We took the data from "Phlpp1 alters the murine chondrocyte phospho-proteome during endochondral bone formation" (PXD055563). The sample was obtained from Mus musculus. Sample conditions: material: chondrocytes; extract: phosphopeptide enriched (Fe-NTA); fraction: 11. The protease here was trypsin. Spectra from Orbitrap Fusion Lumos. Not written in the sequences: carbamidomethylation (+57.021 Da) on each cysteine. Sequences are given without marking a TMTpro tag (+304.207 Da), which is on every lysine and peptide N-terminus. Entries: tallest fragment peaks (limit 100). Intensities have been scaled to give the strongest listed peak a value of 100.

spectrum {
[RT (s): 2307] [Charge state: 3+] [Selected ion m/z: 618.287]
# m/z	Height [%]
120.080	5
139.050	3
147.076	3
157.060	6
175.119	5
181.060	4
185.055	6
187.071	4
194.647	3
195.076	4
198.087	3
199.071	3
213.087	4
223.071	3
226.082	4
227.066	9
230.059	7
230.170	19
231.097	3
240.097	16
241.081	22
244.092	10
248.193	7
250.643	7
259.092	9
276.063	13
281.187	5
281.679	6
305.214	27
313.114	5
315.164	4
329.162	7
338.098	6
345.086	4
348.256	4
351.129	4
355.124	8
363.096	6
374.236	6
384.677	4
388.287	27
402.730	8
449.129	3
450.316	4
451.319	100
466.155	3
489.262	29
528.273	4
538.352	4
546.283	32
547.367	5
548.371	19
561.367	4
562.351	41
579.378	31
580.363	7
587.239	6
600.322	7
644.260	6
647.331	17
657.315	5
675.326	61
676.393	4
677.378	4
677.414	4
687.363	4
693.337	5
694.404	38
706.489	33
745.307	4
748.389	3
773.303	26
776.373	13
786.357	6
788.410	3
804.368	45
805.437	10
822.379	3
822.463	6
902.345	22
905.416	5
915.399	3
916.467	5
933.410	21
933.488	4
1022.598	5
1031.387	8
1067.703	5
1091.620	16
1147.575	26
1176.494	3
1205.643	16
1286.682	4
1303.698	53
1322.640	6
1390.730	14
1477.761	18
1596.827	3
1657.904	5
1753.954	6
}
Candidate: S[Phospho]DGEEEQDQK
Assignment confidence: very strong, 99%
Alternative assignments: none found
Mods: phosphorylation on S1
Chemical formula: C60[13C]14H120N15[15N]4O33P
Calculated monoisotopic mass: 1851.8385 Da
Matched intensity: 51%
Cleavages seen: 8 of 9
Labelled peaks: y(1) = 451.319, y(2) = 579.378, y(3) = 694.404, y(4) = 822.463, b(2) = 587.239, b(3) = 644.260, b(4) = 773.303, b(5) = 902.345, b(6) = 1031.387, y(2)-H2O = 561.367, y(2)-NH3 = 562.351, y(2)-NH3++ = 281.679, y(3)-H2O = 676.393, y(3)-NH3 = 677.378, y(4)-NH3 = 805.437, y(4)-H2O++ = 402.730, y(5)-H2O = 933.488, b(2)-H3PO4 = 489.262, b(3)-H3PO4 = 546.283, b(4)-H3PO4 = 675.326, b(5)-H3PO4 = 804.368, b(6)-H3PO4 = 933.410, b(8)-H3PO4 = 1176.494, a(4) = 745.307, int GE = 187.071, int EE-CO = 231.097, int EE-H2O = 241.081, int QD = 244.092, int EE = 259.092, intact tag = 305.214